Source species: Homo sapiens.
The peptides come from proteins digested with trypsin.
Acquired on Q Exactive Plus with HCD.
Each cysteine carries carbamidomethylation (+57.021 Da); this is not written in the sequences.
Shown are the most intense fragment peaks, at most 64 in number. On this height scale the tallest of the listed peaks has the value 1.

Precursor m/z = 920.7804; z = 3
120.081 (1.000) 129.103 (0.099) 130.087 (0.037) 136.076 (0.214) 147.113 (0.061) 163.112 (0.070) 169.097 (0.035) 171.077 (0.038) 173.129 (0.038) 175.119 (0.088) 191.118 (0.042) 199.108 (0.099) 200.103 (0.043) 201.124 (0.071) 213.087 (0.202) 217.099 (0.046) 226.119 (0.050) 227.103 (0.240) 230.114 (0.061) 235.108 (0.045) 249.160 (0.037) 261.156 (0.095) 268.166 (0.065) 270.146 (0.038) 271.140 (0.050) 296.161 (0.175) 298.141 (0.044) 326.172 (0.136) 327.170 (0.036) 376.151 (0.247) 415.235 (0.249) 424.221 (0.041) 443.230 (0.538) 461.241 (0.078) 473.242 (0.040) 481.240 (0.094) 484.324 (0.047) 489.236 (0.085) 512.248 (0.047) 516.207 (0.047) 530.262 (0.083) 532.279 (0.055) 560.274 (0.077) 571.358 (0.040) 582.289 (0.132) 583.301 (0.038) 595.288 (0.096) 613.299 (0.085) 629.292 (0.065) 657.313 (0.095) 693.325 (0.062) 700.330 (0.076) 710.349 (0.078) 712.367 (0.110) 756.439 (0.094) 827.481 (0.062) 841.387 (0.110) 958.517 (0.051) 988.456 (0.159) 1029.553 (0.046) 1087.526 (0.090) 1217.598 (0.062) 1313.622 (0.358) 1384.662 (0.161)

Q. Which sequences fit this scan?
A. [Gln->pyro-Glu]-QLAFSTVGTPDYIAPEVFMQTGYNK - 0.99

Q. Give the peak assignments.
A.
147.113	y(1)+ +K
261.156	y(2)+ +N
424.221	y(3)+ +Y
481.240	y(4)+ +G
582.289	y(5)+ +T
710.349	y(6)+ +Q
841.387	y(7)+ +M
988.456	y(8)+ +F
1087.526	y(9)+ +V
1313.622	y(11)+ +PE
657.313	y(11)++
1384.662	y(12)+ +A
296.161	b(3)+ +[Gln->pyro-Glu]-QLA
443.230	b(4)+ +F
530.262	b(5)+ +S
129.103	y(1)-H2O+
130.087	y(1)-NH3+
693.325	y(6)-NH3+
512.248	b(5)-H2O+
613.299	b(6)-H2O+
712.367	b(7)-H2O+
268.166	a(3)+
415.235	a(4)+
169.097	internal AP
173.129	internal TV-CO
199.108	internal TP
201.124	internal TV
213.087	internal PD
217.099	internal FS-H2O
227.103	internal PE
230.114	internal QT
235.108	internal FS
298.141	internal APE
326.172	internal PEV
376.151	internal PDY
473.242	internal PEVF
489.236	internal PDYI
560.274	internal PDYIA
120.081	immonium F
136.076	immonium Y
Likely interfering peptide: AQAALQAVNSVQSGNLALAASAAAVDAGMAMAGQSPVLR [z=4] - y(1)+ 175.119, b(2)+ 200.103, b(3)+ 271.140, y(4)+ 484.324, y(5)+ 571.358, y(7)+ 756.439, y(8)+ 827.481, y(9)+ 958.517, y(10)+ 1029.553